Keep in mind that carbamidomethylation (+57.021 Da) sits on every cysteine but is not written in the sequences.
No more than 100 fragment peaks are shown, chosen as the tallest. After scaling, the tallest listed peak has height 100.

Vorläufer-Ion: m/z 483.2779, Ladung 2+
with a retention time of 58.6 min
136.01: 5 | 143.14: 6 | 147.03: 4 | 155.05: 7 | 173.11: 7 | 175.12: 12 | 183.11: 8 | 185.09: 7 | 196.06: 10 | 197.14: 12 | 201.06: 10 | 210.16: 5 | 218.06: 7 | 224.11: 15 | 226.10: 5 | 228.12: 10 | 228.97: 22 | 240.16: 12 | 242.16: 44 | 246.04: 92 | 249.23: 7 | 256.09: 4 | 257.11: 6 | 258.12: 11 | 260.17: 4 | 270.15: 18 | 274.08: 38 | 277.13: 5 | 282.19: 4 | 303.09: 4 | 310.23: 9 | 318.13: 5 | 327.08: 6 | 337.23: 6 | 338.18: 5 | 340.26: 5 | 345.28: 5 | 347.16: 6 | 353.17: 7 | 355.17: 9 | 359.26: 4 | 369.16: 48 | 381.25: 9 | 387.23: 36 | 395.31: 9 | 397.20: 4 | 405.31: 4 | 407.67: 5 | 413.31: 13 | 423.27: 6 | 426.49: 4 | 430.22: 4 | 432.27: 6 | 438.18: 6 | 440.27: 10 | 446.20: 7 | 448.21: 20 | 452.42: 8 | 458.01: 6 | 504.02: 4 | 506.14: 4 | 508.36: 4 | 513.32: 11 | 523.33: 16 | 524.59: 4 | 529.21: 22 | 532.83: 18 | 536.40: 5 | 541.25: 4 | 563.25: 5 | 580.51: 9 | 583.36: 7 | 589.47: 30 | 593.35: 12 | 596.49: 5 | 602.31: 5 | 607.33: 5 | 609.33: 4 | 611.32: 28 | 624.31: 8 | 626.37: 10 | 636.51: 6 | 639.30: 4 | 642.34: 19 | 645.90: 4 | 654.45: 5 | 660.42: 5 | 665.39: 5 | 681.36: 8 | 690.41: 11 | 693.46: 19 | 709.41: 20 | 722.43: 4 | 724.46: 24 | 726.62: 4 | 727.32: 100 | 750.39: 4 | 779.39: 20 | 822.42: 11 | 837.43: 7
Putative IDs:
1) QLIYTTAR 99%
Modified residues: none
Elemental formula: C43H72N12O13
Precursor mass error: +7.3 ppm
Explained intensity: 26%
Peak identities:
imm Y: 136.01
y1: 175.12
b2-H2O: 224.11
y2-H2O: 228.12
b2: 242.16
y2: 246.04
b3-H2O: 337.23
y3: 347.16
b3: 355.17
y4-H2O: 430.22
y4: 448.21
y5-H2O: 593.35
b5-NH3: 602.31
y5: 611.32
y6: 724.46
y7: 837.43

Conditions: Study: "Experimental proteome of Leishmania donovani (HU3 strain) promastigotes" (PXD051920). Sample: Leishmania donovani. Experimental condition: strain: HU3; material: promastigote cells; time: mid-logarithmic growth phase; medium: RPMI with 10% fetal bovine serum and hemin. Protease: trypsin. The spectra were recorded on LTQ Orbitrap Velos. The fragment scans are low resolution (about ±0.5 m/z).